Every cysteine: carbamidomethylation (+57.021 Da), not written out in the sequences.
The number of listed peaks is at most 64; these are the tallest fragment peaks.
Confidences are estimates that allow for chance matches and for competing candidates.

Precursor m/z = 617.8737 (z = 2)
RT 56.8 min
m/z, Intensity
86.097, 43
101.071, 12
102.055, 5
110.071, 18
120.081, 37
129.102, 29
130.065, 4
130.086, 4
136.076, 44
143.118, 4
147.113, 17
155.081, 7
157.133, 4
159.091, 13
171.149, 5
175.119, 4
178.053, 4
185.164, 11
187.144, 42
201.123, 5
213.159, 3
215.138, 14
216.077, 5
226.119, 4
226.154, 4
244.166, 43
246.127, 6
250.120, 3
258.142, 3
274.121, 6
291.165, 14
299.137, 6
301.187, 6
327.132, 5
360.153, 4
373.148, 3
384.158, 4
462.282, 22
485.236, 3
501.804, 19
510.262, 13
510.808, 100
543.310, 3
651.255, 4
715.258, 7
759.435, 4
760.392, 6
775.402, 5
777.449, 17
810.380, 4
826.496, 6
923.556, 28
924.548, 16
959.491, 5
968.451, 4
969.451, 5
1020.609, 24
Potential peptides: {"TLPPGLLTPTPK": "firm, 99%"}
Modified residues: none; Theoretical neutral mass: 1233.7333 Da; Error: -0.3 ppm; Matched intensity: 55%; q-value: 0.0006; Protein match: Platelet glycoprotein Ib alpha chain (GP1BA, P07359); Species: Homo sapiens; Order taken from the database: T1-L2, G5-L7, T8-T10
Assignments: y1 at 147.113 | y2 at 244.166 | y5 at 543.310 | y8 at 826.496 | y9 at 923.556 | y9²⁺ at 462.282 | y10 at 1020.609 | y10²⁺ at 510.808 | b2 at 215.138 | y1-H2O at 129.102 | y1-NH3 at 130.086 | y2-H2O at 226.154 | y10-H2O²⁺ at 501.804 | a2 at 187.144 | int PG at 155.081 | L/I immonium at 86.097

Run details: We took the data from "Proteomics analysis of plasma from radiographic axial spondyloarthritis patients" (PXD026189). The sample is from Homo sapiens. Digestion of the proteins employed trypsin. Instrument: Q Exactive HF.